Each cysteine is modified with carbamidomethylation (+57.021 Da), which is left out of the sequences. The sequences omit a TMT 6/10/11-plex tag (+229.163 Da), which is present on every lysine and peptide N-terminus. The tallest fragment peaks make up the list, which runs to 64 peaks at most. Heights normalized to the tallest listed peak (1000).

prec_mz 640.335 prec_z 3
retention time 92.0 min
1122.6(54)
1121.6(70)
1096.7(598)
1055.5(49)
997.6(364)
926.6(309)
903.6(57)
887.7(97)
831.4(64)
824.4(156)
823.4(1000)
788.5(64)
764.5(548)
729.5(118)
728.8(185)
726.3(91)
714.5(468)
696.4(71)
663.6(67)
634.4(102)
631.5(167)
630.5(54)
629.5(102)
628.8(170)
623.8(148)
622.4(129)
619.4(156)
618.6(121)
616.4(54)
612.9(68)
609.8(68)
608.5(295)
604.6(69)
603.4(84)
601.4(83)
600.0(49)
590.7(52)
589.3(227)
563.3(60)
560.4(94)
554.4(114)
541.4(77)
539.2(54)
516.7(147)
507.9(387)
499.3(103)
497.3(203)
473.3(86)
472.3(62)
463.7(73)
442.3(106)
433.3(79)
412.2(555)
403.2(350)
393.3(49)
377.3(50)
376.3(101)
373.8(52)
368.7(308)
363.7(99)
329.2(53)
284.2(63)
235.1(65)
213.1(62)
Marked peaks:
363.7: y6++
403.2: y3
412.2: y7++
472.3: b2
497.3: y9++
499.3: b7++
589.3: y5
601.4: b3
603.4: y11++
634.4: parent-H2O+++
696.4: b4-H2O
714.5: b4
726.3: y6
823.4: y7
926.6: b6
997.6: b7
1096.7: b8
Peptide: LQ[+0.9840]ELPDAVPHGEMPR
Match confidence: 0.95
PTMs: deamidation on Q2
Elemental formula: C81[13C]4H136N21[15N]O26S
Monoisotopic mass: 1917.9821 Da
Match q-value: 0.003
From protein: DNA replication licensing factor MCM5 (MCM5, P33992)
Residues: 229-243
Observed mass: 1917.983 Da
Order not fixed by the main ion series: L1-Q2, P5-D6, G11-E12, M13-R15

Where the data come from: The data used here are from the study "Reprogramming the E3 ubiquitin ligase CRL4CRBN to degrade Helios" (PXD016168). The material is from Homo sapiens. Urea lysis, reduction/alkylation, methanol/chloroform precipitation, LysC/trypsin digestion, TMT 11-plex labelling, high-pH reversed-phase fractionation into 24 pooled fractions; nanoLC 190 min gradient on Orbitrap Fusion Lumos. Conditions of this sample: run type: fraction series; strain: Jurkat; material: cells; health: T-cell acute lymphoblastic leukemia cell line; time: 4 hours; tmt channels: vehicle (DMSO) x3, ALV1 1 µM, ALV2 1 µM; fraction: 11. The digestion used trypsin. Instrument: Orbitrap Fusion Lumos; fragmentation: CID. The fragment scans are low resolution (about ±0.5 m/z).